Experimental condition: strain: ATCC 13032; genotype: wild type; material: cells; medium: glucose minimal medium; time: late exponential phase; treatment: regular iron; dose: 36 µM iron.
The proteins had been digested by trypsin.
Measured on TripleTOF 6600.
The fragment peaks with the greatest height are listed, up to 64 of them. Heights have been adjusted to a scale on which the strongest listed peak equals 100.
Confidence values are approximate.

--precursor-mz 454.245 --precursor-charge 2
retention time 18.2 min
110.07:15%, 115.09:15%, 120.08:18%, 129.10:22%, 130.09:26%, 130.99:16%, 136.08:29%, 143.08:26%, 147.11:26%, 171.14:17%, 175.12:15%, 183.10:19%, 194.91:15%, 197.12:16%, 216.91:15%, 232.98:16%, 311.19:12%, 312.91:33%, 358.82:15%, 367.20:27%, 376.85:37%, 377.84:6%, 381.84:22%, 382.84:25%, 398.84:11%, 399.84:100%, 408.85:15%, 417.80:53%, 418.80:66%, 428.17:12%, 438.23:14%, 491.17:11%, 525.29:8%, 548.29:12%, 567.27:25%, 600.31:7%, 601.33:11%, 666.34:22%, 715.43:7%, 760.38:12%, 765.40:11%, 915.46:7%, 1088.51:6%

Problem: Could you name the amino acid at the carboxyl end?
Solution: Lysine, K.

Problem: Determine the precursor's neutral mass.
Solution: By the relation M = (m/z − 1.00728) × 2, M is 906.475 Da.

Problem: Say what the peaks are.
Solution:
* 136.08 = immonium Y
* 367.20 = y3
* 130.09 = y1-NH3
* 143.08 = b2
* 147.11 = y1
* 567.27 = y5
* 129.10 = y1-H2O
* 666.34 = y6
* 438.23 = y4
* 765.40 = y7

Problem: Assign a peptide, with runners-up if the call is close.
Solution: AAVVEAGYK (very strong)